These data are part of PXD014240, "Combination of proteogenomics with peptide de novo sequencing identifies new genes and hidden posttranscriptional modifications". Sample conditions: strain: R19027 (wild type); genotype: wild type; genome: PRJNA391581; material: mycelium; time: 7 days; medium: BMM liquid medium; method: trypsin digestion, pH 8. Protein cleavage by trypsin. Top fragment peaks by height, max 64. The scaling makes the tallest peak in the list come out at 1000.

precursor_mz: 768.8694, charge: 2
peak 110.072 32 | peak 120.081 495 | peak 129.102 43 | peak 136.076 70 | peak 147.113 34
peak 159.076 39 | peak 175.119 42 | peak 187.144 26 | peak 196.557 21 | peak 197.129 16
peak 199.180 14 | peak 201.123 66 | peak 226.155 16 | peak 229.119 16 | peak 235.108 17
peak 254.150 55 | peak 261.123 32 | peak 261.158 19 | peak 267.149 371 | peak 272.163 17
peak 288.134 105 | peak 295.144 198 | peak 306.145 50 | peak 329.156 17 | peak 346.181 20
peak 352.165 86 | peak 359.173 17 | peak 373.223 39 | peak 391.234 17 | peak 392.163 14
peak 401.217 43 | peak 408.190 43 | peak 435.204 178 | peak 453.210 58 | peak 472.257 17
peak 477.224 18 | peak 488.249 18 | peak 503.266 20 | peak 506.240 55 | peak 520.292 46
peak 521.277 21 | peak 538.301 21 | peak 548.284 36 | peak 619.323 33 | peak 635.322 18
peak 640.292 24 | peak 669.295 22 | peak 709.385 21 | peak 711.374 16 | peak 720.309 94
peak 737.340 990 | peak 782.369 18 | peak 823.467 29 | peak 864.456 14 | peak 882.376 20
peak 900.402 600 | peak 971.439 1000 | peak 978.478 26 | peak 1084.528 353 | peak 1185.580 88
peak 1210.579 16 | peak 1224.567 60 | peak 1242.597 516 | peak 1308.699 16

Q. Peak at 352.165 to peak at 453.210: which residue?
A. The separation is 101.045, consistent with threonine (T) at residue mass 101.048.

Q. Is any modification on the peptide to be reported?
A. No, none to report.

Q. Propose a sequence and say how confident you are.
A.
#1 FFGTIAYPYMNGR: 99%

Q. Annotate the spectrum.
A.
120.081	imm F
136.076	imm Y
159.076	int. GT
175.119	y1
235.108	int. AY
254.150	int. GTI-H2O
261.123	int. YP
267.149	a2
272.163	int. GTI
288.134	int. FGT-H2O
295.144	b2
306.145	int. FGT
329.156	y3-NH3
346.181	y3
352.165	b3
392.163	int. PYM
435.204	b4-H2O
453.210	b4
477.224	y4
548.284	b5-H2O
619.323	b6-H2O
640.292	y5
720.309	y6-NH3
737.340	y6
900.402	y7
971.439	y8
1084.528	y9
1185.580	y10
1242.597	y11

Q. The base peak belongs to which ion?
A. That's y8 at m/z 971.439, in other words the last 8 residues (AYPYMNGR), charge 1+.

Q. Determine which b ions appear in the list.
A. b2, b3 and b4.